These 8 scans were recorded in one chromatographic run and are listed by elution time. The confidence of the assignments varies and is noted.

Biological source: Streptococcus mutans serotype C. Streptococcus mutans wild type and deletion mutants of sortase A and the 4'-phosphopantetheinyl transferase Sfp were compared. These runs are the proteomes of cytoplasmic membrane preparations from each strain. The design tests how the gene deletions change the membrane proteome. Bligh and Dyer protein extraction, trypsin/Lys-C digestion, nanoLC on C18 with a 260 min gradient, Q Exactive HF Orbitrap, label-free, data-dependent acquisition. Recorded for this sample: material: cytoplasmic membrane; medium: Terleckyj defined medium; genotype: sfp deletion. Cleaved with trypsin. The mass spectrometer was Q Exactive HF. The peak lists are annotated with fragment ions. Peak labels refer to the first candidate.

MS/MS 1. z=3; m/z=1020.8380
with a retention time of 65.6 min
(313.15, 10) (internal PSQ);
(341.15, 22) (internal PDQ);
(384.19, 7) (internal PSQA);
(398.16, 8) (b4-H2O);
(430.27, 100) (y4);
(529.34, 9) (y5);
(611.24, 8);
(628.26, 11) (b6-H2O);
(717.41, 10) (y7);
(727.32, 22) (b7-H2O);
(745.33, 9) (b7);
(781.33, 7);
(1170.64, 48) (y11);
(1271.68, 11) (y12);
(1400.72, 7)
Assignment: ANETETVPSQASTASSVQTPDQISTVPSVK with an M+1 precursor
Confidence: weak, 50%
Also possible: ANETETVPSQASTASSVQ[Deamidated]TPDQISTVPSVK (very weak, 5%)

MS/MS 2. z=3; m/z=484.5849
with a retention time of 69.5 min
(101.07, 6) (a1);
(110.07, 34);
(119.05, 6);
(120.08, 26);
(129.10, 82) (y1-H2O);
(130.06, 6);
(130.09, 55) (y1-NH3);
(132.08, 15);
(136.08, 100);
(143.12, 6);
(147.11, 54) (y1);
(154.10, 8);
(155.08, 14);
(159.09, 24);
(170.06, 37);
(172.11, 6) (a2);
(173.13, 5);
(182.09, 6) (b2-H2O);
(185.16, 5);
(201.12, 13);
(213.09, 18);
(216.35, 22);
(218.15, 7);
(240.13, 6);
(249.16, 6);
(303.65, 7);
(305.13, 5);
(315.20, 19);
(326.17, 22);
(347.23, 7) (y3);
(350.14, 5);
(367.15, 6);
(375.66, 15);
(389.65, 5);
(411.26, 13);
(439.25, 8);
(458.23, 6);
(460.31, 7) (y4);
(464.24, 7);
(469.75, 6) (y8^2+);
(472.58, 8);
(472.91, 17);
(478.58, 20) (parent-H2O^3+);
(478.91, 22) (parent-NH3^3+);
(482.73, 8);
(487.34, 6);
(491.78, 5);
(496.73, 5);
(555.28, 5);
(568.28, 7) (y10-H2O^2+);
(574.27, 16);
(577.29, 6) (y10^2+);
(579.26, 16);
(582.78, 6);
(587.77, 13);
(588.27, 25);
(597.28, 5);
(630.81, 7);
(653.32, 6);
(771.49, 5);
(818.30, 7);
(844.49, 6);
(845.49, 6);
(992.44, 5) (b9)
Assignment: QAVTNPETILSIK and a calcium ion in place of two protons (+37.947 Da), position not fixed by the fragments
Confidence: weak, 40%
Also possible: none close

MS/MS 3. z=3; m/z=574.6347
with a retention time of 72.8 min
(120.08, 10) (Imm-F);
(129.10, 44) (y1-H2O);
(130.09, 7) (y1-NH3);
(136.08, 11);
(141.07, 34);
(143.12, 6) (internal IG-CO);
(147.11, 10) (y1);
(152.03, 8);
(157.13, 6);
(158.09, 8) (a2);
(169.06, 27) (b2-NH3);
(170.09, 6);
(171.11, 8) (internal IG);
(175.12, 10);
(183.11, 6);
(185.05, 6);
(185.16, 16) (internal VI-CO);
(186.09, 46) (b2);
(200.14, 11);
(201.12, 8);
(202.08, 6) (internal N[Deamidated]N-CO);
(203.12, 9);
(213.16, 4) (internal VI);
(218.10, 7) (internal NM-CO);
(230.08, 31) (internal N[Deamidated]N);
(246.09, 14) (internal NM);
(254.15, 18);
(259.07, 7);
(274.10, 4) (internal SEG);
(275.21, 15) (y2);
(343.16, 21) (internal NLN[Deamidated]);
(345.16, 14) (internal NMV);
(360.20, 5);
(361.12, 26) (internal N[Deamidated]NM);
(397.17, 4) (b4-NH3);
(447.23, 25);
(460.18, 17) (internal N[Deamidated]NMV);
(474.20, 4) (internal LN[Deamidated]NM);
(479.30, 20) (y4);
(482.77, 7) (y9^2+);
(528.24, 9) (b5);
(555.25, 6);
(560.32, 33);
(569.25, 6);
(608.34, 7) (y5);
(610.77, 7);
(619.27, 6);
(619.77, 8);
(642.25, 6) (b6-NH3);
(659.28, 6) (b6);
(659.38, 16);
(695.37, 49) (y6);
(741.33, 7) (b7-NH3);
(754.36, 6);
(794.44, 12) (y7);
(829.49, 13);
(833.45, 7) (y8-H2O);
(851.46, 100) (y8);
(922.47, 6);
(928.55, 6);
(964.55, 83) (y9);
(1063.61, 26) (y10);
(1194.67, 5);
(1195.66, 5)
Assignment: ANLN[Deamidated]NMVIGVSEGFKK
Confidence: moderate, 75%
Also possible: ANLNN[Deamidated]MVIGVSEGFKK (very weak, 25%)
Protein match: Large ribosomal subunit protein uL6 (rplF, Q8DS28)
Protein positions: 70-85
Protein's organism: Streptococcus mutans

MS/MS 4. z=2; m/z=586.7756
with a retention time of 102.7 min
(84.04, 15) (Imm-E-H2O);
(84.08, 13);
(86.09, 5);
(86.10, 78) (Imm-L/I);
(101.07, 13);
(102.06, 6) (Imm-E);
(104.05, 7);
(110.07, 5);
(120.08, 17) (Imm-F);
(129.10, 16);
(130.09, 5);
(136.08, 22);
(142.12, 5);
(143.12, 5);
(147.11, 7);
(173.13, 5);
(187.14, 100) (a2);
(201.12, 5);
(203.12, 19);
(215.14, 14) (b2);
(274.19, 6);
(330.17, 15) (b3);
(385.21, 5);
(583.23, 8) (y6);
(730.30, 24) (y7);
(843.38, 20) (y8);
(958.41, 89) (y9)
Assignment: TIDLFAAAEAE, carrying a sodium ion in place of a proton (+21.982 Da) at an undetermined site
Confidence: weak, 40%
Also possible: none close

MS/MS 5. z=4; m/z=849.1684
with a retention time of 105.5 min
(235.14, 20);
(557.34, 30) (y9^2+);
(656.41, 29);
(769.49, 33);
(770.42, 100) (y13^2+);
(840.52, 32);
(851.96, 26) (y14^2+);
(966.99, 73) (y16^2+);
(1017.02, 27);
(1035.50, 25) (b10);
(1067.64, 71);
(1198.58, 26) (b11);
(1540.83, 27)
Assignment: SSADTIQKGFYYVDDYPEEALELRQDLVK with an M+1 precursor
Confidence: weak, 60%
Also possible: none close

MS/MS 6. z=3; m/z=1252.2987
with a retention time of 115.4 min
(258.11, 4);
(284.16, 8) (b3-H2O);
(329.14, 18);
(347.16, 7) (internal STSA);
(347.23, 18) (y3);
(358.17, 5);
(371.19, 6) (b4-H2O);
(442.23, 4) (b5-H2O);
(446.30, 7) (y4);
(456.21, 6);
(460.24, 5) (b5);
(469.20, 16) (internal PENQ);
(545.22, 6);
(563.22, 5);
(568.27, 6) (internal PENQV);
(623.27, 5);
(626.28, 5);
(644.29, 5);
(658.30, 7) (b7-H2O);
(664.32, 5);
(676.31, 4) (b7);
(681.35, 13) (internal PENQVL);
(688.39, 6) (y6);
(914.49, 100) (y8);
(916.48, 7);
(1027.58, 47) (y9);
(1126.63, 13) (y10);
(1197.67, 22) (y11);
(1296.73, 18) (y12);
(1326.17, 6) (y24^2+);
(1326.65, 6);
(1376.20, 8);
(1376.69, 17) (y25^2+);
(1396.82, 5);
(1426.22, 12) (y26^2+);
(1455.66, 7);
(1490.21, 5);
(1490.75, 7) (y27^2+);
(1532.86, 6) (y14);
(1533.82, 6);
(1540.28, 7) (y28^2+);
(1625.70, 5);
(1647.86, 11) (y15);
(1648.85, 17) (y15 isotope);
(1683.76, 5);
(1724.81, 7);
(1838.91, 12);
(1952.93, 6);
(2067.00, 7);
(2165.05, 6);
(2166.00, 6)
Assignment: ISTSASEVEVTSDESTIEQ[Deamidated]IDHVVAVLPENQVLSK
Confidence: moderate, 65%
Also possible: none close

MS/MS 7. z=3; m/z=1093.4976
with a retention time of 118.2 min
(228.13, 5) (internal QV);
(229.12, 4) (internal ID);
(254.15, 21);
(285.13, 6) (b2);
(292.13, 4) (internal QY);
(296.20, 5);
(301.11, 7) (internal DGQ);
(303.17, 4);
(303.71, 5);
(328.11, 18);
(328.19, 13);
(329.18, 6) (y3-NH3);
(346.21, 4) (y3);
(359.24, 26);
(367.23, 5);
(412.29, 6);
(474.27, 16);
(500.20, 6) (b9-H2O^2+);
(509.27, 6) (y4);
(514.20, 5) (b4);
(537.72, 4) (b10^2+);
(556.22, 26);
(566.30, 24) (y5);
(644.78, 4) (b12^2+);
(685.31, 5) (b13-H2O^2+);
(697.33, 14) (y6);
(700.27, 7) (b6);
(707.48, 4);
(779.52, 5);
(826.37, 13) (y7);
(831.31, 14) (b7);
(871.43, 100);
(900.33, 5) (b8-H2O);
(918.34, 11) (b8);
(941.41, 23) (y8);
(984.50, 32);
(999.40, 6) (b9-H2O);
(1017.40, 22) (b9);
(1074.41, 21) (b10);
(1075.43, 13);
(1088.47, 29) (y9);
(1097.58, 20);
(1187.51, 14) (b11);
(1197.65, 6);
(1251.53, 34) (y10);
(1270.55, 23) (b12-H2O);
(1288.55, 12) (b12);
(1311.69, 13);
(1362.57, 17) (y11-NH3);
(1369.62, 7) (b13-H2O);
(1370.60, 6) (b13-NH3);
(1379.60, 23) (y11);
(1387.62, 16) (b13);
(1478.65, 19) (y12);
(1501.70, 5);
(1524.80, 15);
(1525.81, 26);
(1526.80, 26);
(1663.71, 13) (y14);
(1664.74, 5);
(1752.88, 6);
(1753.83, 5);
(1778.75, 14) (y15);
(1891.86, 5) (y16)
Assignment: HFNN[Deamidated]GEMSVGLTVIDGQVQYFDEMGYQAK
Confidence: strong, 85%
Also possible: HFN[Deamidated]NGEMSVGLTVIDGQVQYFDEMGYQAK (very weak, 15%)
Precursor mass error: +0.4 ppm
Intensity explained: 52%
Cleavages seen: 22 of 28
Protein match: Glucosyltransferase-I (gtfB, P08987)
Protein positions: 1163-1191
Protein's organism: Streptococcus mutans

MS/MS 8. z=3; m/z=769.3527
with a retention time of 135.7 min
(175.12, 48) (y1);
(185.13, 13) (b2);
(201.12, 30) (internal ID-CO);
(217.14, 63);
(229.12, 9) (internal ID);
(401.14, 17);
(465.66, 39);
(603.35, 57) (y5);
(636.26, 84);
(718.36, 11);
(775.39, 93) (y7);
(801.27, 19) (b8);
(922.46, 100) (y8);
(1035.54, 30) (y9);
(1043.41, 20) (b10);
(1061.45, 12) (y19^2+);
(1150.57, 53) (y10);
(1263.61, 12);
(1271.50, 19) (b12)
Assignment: ALGFSGDDEIIDIFGDSELVR and a calcium ion in place of two protons (+37.947 Da), position not fixed by the fragments
Confidence: weak, 40%
Also possible: none close